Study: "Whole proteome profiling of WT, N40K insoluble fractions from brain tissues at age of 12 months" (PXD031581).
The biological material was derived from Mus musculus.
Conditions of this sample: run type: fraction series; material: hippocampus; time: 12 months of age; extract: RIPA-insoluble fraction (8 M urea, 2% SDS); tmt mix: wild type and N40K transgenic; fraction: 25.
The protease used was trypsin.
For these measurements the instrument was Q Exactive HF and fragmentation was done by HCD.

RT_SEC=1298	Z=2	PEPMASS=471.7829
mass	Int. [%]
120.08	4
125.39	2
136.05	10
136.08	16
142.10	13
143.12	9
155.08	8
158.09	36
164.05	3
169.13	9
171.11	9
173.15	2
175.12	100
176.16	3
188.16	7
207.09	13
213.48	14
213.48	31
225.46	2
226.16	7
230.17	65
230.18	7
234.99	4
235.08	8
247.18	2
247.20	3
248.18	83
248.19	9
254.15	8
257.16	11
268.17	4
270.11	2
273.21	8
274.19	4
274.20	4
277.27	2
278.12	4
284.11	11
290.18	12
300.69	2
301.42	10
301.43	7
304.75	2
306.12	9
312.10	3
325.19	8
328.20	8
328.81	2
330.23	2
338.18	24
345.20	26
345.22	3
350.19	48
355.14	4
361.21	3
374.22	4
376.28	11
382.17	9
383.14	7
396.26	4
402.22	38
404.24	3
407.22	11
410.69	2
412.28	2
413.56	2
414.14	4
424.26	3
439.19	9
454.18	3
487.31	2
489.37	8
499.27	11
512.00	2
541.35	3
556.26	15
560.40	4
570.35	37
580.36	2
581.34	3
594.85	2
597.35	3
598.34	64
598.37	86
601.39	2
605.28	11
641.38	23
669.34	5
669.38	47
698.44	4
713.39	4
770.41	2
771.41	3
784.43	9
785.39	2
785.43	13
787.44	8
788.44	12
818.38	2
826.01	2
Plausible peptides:
#1 (tmt)-DGPVAVR, 0.99
PTMs: a TMT 6/10/11-plex tag on the N-terminus | Molecular formula: C38[13C]4H72N11[15N]O12 | Monoisotopic mass: 941.5497 Da | Error: +1.6 ppm | Explained intensity: 48% | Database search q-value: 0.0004 | From protein: MKIAA0225 protein (Nup205, Q6ZQG1) | Order not fixed by the main ion series: none
Explained peaks: y(1) (175.12), y(2) (274.19), y(3) (345.22), y(5) (541.35), y(6) (598.37), b(1) (345.20), b(2) (402.22), b(3) (499.27), b(4) (598.34), b(5) (669.38), y(1)-NH3 (158.09), y(2)-NH3 (257.16), y(3)-NH3 (328.20), y(6)-NH3 (581.34), a(2) (374.22), a(4) (570.35), a(5) (641.38), int. GPV (254.15), int. PVA (268.17), int. GPVA (325.19), tag ion (230.17)